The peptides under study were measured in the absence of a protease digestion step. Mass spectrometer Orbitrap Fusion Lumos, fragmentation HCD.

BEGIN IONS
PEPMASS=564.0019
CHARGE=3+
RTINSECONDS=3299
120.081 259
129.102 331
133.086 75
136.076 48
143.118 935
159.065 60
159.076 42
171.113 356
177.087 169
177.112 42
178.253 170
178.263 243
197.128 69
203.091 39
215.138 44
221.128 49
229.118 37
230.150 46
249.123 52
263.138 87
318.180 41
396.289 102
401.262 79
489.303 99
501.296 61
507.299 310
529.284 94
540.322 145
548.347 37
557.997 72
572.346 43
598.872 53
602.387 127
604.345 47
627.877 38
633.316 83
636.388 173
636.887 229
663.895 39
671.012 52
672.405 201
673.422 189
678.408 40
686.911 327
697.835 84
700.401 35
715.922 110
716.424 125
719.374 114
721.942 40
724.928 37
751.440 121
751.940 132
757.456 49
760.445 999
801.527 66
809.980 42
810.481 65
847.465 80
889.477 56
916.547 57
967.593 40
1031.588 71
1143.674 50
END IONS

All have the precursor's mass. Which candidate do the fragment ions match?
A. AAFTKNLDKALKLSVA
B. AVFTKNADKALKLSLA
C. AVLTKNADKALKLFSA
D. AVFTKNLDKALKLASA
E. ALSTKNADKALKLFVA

Option D.

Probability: 99%
Annotation: immonium F 120.081 | a_2 143.118 | y_2-H2O 159.076 | b_2 171.113 | y_2 177.087 | FT-CO internal 221.128 | LD internal 229.118 | TK internal 230.150 | FT internal 249.123 | b_3 318.180 | y_8 2+ 401.262 | y_5 489.303 | y_14 3+ 507.299 | y_15 3+ 540.322 | parent-H2O 3+ 557.997 | y_11 2+ 572.346 | y_6 602.387 | y_12-NH3 2+ 627.877 | y_12 2+ 636.388 | y_12 2+ isotope 636.887 | y_7 673.422 | y_13 2+ 686.911 | b_13 2+ 721.942 | y_14-H2O 2+ 751.440 | y_14-H2O 2+ isotope 751.940 | b_14 2+ 757.456 | y_14 2+ 760.445 | y_15 2+ 809.980 | y_15 2+ isotope 810.481 | b_8 889.477 | y_9 916.547 | y_11 1143.674